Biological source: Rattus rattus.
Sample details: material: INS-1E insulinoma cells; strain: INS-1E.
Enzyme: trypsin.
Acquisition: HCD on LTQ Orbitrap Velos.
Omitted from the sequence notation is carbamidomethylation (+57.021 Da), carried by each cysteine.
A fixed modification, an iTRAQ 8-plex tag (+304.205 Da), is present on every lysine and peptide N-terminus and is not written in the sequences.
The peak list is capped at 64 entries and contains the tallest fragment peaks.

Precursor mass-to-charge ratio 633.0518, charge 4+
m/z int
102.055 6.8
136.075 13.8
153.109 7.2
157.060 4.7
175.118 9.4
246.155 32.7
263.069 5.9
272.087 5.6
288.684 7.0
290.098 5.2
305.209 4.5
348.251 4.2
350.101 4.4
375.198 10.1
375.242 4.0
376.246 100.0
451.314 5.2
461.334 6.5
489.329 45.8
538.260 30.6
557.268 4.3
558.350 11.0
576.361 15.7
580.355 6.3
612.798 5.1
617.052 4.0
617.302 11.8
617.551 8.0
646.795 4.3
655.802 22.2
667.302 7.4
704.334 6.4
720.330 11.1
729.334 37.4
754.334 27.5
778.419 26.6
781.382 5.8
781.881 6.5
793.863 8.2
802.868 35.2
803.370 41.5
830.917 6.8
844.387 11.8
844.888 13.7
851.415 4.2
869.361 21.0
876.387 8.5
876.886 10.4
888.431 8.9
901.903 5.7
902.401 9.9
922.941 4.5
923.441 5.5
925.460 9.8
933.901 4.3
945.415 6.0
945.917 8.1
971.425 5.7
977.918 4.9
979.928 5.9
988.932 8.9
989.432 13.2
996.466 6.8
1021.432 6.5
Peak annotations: 175.118: y1; 246.155: y2; 375.198: y3; 538.260: y4; 667.302: y5; 754.334: y6; 869.361: y7; 655.802: y11^2; 729.334: y12^2; 802.868: y13^2; 876.387: y14^2; 933.901: y15^2; 376.246: b1; 489.329: b2; 576.361: b3; 778.419: b5; 925.460: b6; 781.382: b11^2; 830.917: b12^2; 888.431: b13^2; 996.466: b15^2; 646.795: y11-H2O^2; 720.330: y12-H2O^2; 793.863: y13-H2O^2; 844.387: y14-CH4SO^2; 901.903: y15-CH4SO^2; 558.350: b3-H2O; 922.941: b14-H2O^2; 923.441: b14-NH3^2; 348.251: a1; 461.334: a2; 617.052: prec-CH4SO^4; 263.069: internal-DM[Oxidation]; 272.087: internal-SSD-H2O; 290.098: internal-SSD; 350.101: internal-SDM[Oxidation]; 102.055: E immonium; 136.075: Y immonium; 305.209: cleaved tag; 781.881: b11^2 isotope; 803.370: y13^2 isotope; 844.888: y14-CH4SO^2 isotope; 876.886: y14^2 isotope; 902.401: y15-CH4SO^2 isotope
Peptide call: AISSDM[Oxidation]FFGREVDSEYEAR
Est. probability: 0.99
Mods: oxidation on M6; Formula: C102[13C]7H165N28[15N]O38S; Theoretical neutral mass: 2528.1796 Da; Error: -0.6 ppm; Backbone bonds with an ion: 16 of 18; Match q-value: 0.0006; Residues the ladder does not order: G9-E11